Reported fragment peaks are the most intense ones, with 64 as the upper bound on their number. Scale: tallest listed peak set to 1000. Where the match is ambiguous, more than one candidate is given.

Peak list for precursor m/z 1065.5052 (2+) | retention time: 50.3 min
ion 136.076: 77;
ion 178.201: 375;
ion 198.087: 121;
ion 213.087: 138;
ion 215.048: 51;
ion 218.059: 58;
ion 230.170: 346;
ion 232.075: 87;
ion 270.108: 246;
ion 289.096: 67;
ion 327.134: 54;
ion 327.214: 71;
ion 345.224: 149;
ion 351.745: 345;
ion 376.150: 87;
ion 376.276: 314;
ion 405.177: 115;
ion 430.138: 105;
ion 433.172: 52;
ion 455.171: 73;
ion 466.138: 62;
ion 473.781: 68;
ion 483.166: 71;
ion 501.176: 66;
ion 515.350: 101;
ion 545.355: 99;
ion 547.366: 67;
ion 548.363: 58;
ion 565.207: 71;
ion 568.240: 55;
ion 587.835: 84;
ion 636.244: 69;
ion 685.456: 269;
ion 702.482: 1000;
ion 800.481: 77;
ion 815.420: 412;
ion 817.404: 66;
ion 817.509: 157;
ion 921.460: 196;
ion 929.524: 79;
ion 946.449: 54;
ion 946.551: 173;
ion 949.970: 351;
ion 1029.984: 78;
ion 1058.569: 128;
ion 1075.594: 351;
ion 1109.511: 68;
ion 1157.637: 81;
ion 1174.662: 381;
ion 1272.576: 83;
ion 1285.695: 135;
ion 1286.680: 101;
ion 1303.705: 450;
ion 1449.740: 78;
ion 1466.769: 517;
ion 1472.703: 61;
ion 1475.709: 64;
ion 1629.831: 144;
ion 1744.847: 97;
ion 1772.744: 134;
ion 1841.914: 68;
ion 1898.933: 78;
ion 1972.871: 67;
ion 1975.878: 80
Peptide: AC(cam)GPDYYEVEEDGIRK(tmt) - firm
Backbone bonds with an ion: 13 of 15
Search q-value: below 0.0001
Protein's organism: Mus musculus
Measured neutral mass: 2128.996 Da
Marked peaks:
* 136.076 = imm(Y)
* 213.087 = int(PD)
* 218.059 = int(C(cam)G)
* 230.170 = tag ion
* 232.075 = b2
* 270.108 = int(GPD)
* 289.096 = b3
* 327.134 = int(YY)
* 327.214 = int(GIR)
* 376.150 = int(PDY)
* 376.276 = y1
* 430.138 = int(C(cam)GPD)
* 433.172 = int(GPDY)
* 483.166 = b5-H2O
* 501.176 = b5
* 515.350 = y2-NH3
* 587.835 = y8++
* 685.456 = y4-NH3
* 702.482 = y4
* 800.481 = y5-NH3
* 815.420 = y11++
* 817.509 = y5
* 921.460 = y13++
* 929.524 = y6-NH3
* 946.551 = y6
* 949.970 = y14++
* 1029.984 = y15++
* 1058.569 = y7-NH3
* 1075.594 = y7
* 1157.637 = y8-NH3
* 1174.662 = y8
* 1285.695 = y9-H2O
* 1286.680 = y9-NH3
* 1303.705 = y9
* 1449.740 = y10-NH3
* 1466.769 = y10
* 1629.831 = y11
* 1744.847 = y12
* 1841.914 = y13
* 1898.933 = y14

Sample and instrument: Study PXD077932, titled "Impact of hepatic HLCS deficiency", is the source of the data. Sample source (organism): Mus musculus. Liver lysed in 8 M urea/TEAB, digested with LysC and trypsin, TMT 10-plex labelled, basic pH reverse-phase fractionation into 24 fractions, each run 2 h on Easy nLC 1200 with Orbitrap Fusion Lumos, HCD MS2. Recorded for this sample: run type: fraction series; material: liver; genotype: Hlcs floxed; time: 24 h fasted; tmt mix: eGFP-injected control and iCre-injected Hlcs liver knockout; fraction: 13. The protease here was trypsin. Spectra from Orbitrap Fusion Lumos, fragmentation method HCD.